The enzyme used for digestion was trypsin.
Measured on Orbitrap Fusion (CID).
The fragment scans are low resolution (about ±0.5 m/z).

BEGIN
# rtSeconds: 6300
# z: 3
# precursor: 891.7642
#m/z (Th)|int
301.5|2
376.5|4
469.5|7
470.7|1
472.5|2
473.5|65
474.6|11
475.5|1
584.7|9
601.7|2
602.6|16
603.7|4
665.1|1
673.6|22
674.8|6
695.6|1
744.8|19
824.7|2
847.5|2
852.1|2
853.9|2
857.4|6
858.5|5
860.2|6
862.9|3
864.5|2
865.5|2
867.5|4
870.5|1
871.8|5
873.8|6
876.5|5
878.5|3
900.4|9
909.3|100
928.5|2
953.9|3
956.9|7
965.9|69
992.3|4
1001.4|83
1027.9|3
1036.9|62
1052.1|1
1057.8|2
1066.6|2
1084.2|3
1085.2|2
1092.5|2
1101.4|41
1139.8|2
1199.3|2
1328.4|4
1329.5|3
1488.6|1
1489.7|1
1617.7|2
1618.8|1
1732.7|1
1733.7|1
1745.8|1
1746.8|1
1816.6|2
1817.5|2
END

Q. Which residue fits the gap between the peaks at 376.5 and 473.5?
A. For a gap of 97.0, the match is proline (P), with residue mass 97.1.

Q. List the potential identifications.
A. {"[TMT6plex]-APAPEEEMDEC[Carbamidomethyl]EQALAAEPK[TMT6plex]": "very high, 99%"}

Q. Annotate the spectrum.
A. 301.5 is b1+; 376.5 is y1+; 469.5 is b3+; 470.7 is b3+ isotope; 473.5 is y2+; 474.6 is y2+ isotope; 584.7 is y3-H2O+ or y9-H2O++; 602.6 is y3+; 603.7 is y3+ isotope; 673.6 is y4+ or y10++; 744.8 is y5+; 864.5 is b13-H2O++; 873.8 is b13++; 909.3 is b14++; 953.9 is b7+; 965.9 is b15++; 992.3 is b16-H2O++; 1001.4 is b16++; 1027.9 is b17-H2O++; 1036.9 is b17++; 1066.6 is b8-H2O+; 1101.4 is b18++

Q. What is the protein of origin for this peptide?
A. Elongation factor 1-gamma (EEF1G, P26641), residues 256 to 275.

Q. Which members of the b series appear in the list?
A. b1, b3, b7, b13, b14, b15, b16, b17 and b18.